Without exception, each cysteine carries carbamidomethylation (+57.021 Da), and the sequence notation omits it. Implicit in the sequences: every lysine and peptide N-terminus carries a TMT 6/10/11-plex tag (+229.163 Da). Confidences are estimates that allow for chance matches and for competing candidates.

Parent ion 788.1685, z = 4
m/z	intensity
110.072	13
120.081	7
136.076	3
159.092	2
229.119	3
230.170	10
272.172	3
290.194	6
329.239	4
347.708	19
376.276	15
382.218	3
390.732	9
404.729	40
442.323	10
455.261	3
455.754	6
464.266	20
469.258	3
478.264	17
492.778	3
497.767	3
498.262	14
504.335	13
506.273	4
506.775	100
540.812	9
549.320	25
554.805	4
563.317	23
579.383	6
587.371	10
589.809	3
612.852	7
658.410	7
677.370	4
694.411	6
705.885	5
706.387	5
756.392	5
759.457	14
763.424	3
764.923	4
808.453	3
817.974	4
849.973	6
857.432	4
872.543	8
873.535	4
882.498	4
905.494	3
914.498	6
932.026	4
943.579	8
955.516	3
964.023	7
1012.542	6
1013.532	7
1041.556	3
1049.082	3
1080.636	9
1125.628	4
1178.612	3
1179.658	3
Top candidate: VIHDNFGIVEGLM[+15.9949]TTVHAITAT[+79.9663]QK - 0.99
Theoretical neutral mass: 3148.6398 Da; Precursor error: +1.6 ppm; Precursor neutral mass: 3148.645 Da
Peaks accounted for:
110.072	13	imm(H)
120.081	7	imm(F)
136.076	3	?
159.092	2	?
229.119	3	int. VE
230.170	10	tag ion
272.172	3	?
290.194	6	b3++
329.239	4	b1
347.708	19	b4++
376.276	15	y1
382.218	3	?
390.732	9	?
404.729	40	b5++
442.323	10	b2
455.261	3	?
455.754	6	?
464.266	20	?
469.258	3	b6-H2O++
478.264	17	b6++
492.778	3	?
497.767	3	b7-H2O++
498.262	14	b7-NH3++
504.335	13	y2
506.273	4	?
506.775	100	b7++
540.812	9	?
549.320	25	?
554.805	4	b8-NH3++
563.317	23	b8++
579.383	6	b3
587.371	10	y3-H3PO4
589.809	3	y8++
612.852	7	b9++
658.410	7	y4-H3PO4
677.370	4	b10++
694.411	6	b4
705.885	5	b11++
706.387	5	b11++ iso1
756.392	5	y4
759.457	14	y5-H3PO4
763.424	3	?
764.923	4	y12-H3PO4++
808.453	3	b5
817.974	4	?
849.973	6	y14-H3PO4++
857.432	4	y5
872.543	8	y6-H3PO4
873.535	4	?
882.498	4	?
905.494	3	?
914.498	6	y15-H3PO4++
932.026	4	?
943.579	8	y7-H3PO4
955.516	3	b6
964.023	7	y16-H3PO4++
1012.542	6	b7
1013.532	7	?
1041.556	3	y7
1049.082	3	y18-H3PO4++
1080.636	9	y8-H3PO4
1125.628	4	b8
1178.612	3	y8
1179.658	3	?

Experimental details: Sample species: Mus musculus. The sample: material: liver; extract: phosphopeptides (IMAC enrichment). Protease: trypsin. Measured on Q Exactive Plus (HCD).